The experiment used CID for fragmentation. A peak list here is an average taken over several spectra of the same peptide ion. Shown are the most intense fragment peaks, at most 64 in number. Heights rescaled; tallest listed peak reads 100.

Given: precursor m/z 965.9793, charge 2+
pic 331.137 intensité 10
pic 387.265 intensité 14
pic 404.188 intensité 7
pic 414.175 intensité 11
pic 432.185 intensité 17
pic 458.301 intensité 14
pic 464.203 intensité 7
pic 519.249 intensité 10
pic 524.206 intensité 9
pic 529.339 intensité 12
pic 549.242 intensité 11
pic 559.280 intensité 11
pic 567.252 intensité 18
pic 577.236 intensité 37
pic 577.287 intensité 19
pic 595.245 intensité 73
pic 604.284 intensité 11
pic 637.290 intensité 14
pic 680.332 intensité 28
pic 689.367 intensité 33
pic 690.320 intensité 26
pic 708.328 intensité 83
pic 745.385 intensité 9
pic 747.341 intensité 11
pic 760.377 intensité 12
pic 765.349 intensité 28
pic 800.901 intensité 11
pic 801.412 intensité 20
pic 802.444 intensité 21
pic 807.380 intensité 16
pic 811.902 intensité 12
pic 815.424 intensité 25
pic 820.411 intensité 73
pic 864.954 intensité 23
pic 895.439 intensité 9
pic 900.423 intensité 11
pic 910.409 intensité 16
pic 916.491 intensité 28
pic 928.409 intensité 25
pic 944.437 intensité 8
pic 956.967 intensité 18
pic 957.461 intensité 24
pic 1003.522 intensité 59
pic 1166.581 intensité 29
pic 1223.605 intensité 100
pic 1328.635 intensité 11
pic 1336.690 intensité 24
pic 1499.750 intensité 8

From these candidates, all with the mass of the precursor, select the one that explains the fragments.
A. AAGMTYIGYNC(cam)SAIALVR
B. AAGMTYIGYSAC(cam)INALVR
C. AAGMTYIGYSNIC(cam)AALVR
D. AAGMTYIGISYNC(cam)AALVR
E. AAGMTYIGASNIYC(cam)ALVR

C

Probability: 99%
Assignments: 387.265 y3, 458.301 y4, 529.339 y5, 689.367 y6, 802.444 y7, 916.491 y8, 1003.522 y9, 1166.581 y10, 1223.605 y11, 1336.690 y12, 1499.750 y13, 800.901 y14++, 331.137 b4, 432.185 b5, 595.245 b6, 708.328 b7, 765.349 b8, 928.409 b9, 414.175 b5-H2O, 577.236 b6-H2O, 690.320 b7-H2O, 747.341 b8-H2O, 404.188 a5, 567.252 a6, 680.332 a7, 900.423 a9, 956.967 p-H2O++, 957.461 p-NH3++, 801.412 y14++ isotope